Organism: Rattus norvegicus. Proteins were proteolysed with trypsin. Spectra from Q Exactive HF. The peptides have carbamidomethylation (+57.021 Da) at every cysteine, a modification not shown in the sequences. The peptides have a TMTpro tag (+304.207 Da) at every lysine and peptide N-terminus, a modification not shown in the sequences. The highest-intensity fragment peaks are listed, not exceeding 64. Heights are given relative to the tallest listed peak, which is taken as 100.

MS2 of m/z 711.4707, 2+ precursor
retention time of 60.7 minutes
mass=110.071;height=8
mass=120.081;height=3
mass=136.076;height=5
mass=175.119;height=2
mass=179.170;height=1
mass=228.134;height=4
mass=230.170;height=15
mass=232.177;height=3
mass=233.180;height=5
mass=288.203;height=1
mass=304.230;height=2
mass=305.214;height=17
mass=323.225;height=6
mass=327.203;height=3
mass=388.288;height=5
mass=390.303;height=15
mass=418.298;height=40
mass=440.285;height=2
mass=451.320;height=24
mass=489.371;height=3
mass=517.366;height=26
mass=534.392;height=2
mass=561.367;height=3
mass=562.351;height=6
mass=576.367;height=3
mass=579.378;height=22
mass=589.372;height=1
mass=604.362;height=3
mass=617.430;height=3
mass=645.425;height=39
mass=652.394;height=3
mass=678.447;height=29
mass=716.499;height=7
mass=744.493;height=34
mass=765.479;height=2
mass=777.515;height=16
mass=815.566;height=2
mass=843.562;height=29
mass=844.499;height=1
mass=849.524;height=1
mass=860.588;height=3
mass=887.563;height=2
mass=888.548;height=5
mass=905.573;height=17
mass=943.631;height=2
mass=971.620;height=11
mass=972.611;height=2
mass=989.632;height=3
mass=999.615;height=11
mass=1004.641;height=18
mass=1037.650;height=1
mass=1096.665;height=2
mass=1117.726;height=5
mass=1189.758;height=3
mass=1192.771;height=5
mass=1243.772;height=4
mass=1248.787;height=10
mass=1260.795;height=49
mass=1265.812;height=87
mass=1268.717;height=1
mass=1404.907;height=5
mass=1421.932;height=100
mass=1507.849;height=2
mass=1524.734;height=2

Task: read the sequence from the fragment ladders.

Precursor: m/z 711.4707; charge: 2+; neutral mass: 1420.927 Da.

The y-ion series, read from the C-terminus, with a start of 19.018 (water plus a proton):
y1 451.320: +432.302 = K(+304.21)
y2 579.378: +128.058 = Q
y3 678.447: +99.069 = V
y4 777.515: +99.068 = V
y5 905.573: +128.058 = Q
y6 1004.641: +99.068 = V
Gap between the last y ion and the whole peptide (MH+): 417.29 = L/I with the terminal +304.21

Reading the b ions from the N-terminus, with a proton (1.007) as the start:
b1 418.298: +417.291 = L/I with the terminal +304.21
b2 517.366: +99.068 = V
b3 645.425: +128.059 = Q
b4 744.493: +99.068 = V
b5 843.562: +99.069 = V
b6 971.620: +128.058 = Q
From the end of the b ladder to the whole peptide (MH+, less water): 432.30 = K(+304.21)

For the matched peptide, LVQVVQK, the calculated mass is 1420.926 Da. Note that the steps do not separate L from I.

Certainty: confident
Interpreted peaks: 451.32 y1, 579.38 y2, 678.45 y3, 777.52 y4, 905.57 y5, 1004.64 y6, 418.30 b1, 517.37 b2, 645.43 b3, 744.49 b4, 843.56 b5, 971.62 b6, 561.37 y2-H2O, 562.35 y2-NH3, 888.55 y5-NH3, 390.30 a1, 489.37 a2, 617.43 a3, 716.50 a4, 815.57 a5, 943.63 a6, 1421.93 precursor, 228.13 int(VQ), 327.20 int(VQV), 305.21 whole tag